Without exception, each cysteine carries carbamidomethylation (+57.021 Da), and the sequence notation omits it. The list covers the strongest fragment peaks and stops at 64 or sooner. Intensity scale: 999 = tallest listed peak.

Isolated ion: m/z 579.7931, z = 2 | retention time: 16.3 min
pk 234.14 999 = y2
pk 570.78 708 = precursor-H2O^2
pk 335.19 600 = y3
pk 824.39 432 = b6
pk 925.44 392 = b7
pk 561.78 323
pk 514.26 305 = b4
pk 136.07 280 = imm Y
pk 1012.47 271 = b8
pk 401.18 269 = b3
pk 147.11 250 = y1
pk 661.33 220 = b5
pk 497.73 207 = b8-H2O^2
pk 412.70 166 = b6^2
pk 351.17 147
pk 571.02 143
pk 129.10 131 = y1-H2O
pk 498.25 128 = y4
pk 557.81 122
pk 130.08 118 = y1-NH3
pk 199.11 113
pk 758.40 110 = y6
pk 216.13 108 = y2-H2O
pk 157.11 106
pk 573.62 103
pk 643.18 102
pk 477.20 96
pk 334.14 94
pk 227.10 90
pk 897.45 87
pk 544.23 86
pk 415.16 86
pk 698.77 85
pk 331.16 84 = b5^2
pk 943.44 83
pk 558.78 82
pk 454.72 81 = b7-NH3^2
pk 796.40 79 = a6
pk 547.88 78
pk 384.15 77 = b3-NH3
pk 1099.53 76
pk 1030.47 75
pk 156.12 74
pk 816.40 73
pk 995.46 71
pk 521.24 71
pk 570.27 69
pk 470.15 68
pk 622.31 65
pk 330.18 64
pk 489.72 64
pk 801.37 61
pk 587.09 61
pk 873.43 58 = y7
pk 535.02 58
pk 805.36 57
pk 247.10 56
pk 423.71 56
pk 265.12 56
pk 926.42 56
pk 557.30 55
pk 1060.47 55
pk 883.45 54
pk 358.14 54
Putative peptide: REDIFYTSK
Reliability: 99%
Mods: none; Formula: C52H79N13O17; Calculated mass: 1157.5717 Da; Precursor mass error: -0.0 ppm; Cleavages seen: 7 of 8; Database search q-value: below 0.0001; Observed mass: 1157.572 Da

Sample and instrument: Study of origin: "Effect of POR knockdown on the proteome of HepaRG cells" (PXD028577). Sample: Homo sapiens. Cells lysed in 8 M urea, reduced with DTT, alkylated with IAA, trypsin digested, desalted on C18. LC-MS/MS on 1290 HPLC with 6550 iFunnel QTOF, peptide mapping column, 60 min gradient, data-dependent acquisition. Recorded for this sample: strain: HepaRG; material: differentiated HepaRG cells; genotype: vector control. Protease used: trypsin. Instrument of acquisition: 6550 iFunnel Q-TOF LC/MS.